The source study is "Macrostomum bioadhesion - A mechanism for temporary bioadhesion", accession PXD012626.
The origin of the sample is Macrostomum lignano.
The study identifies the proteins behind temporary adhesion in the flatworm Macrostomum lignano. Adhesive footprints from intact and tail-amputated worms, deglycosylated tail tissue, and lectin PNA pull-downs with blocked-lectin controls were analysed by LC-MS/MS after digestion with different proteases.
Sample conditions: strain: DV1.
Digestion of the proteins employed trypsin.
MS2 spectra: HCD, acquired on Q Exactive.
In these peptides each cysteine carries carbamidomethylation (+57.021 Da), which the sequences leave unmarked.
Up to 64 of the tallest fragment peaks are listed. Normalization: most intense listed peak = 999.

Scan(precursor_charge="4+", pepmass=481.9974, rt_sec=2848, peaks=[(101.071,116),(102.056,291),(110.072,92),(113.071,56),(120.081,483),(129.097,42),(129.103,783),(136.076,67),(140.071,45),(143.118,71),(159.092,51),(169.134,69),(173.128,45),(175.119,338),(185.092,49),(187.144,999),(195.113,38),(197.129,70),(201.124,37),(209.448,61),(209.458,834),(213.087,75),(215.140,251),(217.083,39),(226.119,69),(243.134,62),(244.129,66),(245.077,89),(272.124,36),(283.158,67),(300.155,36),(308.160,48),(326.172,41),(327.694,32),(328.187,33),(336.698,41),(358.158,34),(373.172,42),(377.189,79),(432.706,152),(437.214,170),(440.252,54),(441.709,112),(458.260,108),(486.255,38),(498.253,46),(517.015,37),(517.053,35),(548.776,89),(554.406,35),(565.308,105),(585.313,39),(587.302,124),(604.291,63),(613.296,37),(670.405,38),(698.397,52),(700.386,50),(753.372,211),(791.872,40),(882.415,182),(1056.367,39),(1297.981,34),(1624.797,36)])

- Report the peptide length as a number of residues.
  Number of residues: 16.

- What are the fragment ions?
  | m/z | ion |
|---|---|
| 175.12 | y_1 |
| 437.21 | y_3 |
| 565.31 | y_4 |
| 283.16 | y_4^2 |
| 753.37 | y_6 |
| 377.19 | y_6^2 |
| 882.42 | y_7 |
| 441.71 | y_7^2 |
| 498.25 | y_8^2 |
| 548.78 | y_9^2 |
| 613.30 | y_10^2 |
| 791.87 | y_13^2 |
| 215.14 | b_2 |
| 458.26 | b_4 |
| 587.30 | b_5 |
| 700.39 | b_6 |
| 432.71 | y_7-18^2 |
| 604.29 | y_10-18^2 |
| 197.13 | b_2-18 |
| 440.25 | b_4-18 |
| 187.14 | a_2 |
| 217.08 | internal DE-28 |
| 243.13 | internal EL |
| 244.13 | internal KD |
| 245.08 | internal DE |
| 300.16 | internal IEG |
| 358.16 | internal DEL |
| 373.17 | internal KDE |
| 486.26 | internal LKDE |
| 102.06 | Imm-E |
| 120.08 | Imm-F |

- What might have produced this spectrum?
  TLKDELETIEGMKFDR
ID confidence: 99%

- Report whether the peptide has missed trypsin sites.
  Cleavage did not occur after K3 and K13; the total is 2.

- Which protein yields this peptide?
  Heat shock protein 60 (A0A1I8JF38), residues 209 to 224 (other genes whose proteins hold it: 3).

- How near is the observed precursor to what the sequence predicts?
  Theoretical m/z 481.9976; mass error -0.4 ppm.